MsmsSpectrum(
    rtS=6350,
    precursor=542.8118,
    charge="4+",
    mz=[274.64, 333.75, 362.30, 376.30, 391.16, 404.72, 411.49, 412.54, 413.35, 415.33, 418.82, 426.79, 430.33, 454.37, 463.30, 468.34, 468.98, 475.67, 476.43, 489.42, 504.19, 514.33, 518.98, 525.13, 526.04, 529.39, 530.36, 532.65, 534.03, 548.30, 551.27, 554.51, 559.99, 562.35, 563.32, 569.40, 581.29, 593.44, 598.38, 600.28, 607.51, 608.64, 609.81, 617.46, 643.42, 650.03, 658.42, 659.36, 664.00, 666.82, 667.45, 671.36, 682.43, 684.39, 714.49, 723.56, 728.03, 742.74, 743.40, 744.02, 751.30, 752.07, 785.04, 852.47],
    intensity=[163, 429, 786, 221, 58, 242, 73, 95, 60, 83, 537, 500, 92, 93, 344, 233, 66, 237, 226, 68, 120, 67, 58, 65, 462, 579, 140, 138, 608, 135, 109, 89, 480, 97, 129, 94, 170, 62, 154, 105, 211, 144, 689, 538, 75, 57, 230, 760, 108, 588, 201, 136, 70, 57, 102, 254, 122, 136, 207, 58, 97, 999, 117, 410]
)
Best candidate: [TMT6plex]-TVVHGLVDYIQNHSK[TMT6plex] (99%)
Mods: a TMT 6/10/11-plex tag on the N-terminus and a TMT 6/10/11-plex tag on K15
Formula: C92[13C]8H160N24[15N]2O27
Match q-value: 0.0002
Source protein: Roquin-1 (RC3H1, Q5TC82)
Species: Homo sapiens
Precursor neutral mass: 2167.218 Da
What each peak is:
y1 376.30
y2 463.30
y3 600.28
y4 714.49
y7++ 559.99
y8++ 617.46
y9++ 666.82
y11++ 752.07
b2 430.33
b3 529.39
b4++ 333.75
b5++ 362.30
b6++ 418.82
b7++ 468.34
b8++ 526.04
b9++ 607.51
b10++ 664.00
b11++ 728.03
b12++ 785.04
b9-H2O++ or b14+++ 598.38
y10++ or b5 723.56
b3 M+1 530.36

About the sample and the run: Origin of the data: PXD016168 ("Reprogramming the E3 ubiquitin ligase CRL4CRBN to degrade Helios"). This sample is of Homo sapiens origin. Experimental condition: run type: fraction series; strain: Jurkat; material: cells; health: T-cell acute lymphoblastic leukemia cell line; time: 4 hours; tmt channels: vehicle (DMSO) x3, ALV1 1 µM, ALV2 1 µM; fraction: 9. The digest was prepared with trypsin. Instrument = Orbitrap Fusion Lumos; fragmentation = CID. Fragment masses are of low resolution, good to about 0.5 m/z.